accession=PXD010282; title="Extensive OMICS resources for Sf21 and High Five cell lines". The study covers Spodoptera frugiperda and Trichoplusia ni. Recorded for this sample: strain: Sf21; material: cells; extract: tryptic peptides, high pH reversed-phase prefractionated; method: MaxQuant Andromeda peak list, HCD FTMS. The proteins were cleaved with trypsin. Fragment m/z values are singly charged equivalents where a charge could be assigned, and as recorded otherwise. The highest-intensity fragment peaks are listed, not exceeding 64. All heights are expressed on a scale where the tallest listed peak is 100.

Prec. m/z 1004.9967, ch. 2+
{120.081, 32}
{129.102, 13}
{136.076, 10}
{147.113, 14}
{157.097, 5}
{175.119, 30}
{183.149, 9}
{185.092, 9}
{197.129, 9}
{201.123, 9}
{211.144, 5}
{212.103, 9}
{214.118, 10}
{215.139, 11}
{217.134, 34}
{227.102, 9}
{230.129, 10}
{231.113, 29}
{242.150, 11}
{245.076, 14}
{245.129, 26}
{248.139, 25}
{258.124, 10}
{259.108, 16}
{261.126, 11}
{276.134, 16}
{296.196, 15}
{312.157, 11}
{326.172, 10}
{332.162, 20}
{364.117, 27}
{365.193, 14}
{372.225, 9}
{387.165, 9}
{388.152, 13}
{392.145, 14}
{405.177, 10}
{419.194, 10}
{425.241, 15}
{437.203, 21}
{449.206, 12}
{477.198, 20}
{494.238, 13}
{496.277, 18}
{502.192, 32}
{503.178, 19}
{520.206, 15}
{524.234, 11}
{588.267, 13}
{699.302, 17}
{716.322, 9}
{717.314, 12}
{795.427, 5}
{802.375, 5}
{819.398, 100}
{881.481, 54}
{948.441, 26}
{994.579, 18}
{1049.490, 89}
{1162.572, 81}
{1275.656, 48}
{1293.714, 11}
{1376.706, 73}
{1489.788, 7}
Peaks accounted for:
175.119: y1
365.193: y2
494.238: y3
819.398: y6
948.441: y7
1049.490: y8
1162.572: y9
1275.656: y10
1376.706: y11
1489.788: y12
276.134: b2
405.177: b3
520.206: b4
802.375: y6-NH3
258.124: b2-H2O
259.108: b2-NH3
387.165: b3-H2O
388.152: b3-NH3
502.192: b4-H2O
503.178: b4-NH3
716.322: b6-H2O
717.314: b6-NH3
248.139: a2
197.129: int. PV
215.139: int. IT
227.102: int. EP
245.076: int. ED
326.172: int. EPV
392.145: int. FED
120.081: imm. F
Candidate: QFEDITLLTEPVEEW[Trp->Kynurenin]R (90%)
Modified residues: oxidation to kynurenine on W15; Monoisotopic mass: 2007.9789 Da; Precursor mass error: -0.0 ppm; Share of listed intensity explained: 60%; Bonds covered: 12 of 15; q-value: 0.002; From protein: Deoxynucleoside kinase (LOC118278144, A0A2H1V7L8); Position in protein: 55-70; Measured neutral mass: 2007.979 Da